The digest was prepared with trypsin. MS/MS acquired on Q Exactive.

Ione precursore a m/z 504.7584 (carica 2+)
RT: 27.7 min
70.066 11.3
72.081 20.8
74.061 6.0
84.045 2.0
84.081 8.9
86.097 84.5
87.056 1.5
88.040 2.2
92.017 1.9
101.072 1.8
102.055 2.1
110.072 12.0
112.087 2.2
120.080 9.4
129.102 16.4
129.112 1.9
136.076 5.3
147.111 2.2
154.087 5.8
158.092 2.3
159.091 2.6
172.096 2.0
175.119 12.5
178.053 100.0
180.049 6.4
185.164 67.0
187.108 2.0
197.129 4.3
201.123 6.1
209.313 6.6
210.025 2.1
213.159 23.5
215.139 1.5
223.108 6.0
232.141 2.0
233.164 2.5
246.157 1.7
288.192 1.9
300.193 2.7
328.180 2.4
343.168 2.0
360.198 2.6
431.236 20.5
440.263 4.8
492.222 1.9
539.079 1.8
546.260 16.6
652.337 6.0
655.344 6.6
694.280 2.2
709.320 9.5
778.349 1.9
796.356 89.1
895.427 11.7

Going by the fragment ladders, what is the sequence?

The precursor, m/z 504.7584 with charge state 2+, has neutral mass 1007.502 Da.

With water plus a proton (19.018) as the starting point, the y ladder from the C-terminus reads:
y1 175.119: +156.101 = R
y2 232.141: +57.022 = G
y 360.198: +128.057 = a gap (could be Q, or A + G, in either order)
y 431.236: +71.038 = A
y 546.260: +115.024 = D
y 709.320: +163.060 = Y
y 796.356: +87.036 = S
y 895.427: +99.071 = V
Step from the final y ion to the whole peptide (MH+): 113.08 = L/I

With a proton (1.007) as the starting point, the b ladder from the N-terminus reads:
b2 213.159: +212.152 = a gap (could be L/I + V, in either order)
b3 300.193: +87.034 = S

From these steps alone: LVSYDA[gap 128.057]GR. Each L may be isoleucine.

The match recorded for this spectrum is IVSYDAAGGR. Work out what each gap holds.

AG accounts for the 128.057 gap (calc. 128.059).
Its calculated mass is 1007.504 Da, and the precursor gives 1007.502.

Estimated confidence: near certain
Ions assigned: 72.081 = V immonium; 86.097 = L/I immonium; 88.040 = D immonium; 112.087 = R-NH3 immonium; 129.112 = R immonium; 136.076 = Y immonium; 158.092 = y1-NH3; 175.119 = y1; 185.164 = a2; 187.108 = internal-VS; 213.159 = b2; 232.141 = y2; 300.193 = b3; 343.168 = y4-NH3; 360.198 = y4; 431.236 = y5; 546.260 = y6; 709.320 = y7; 778.349 = y8-H2O; 796.356 = y8; 895.427 = y9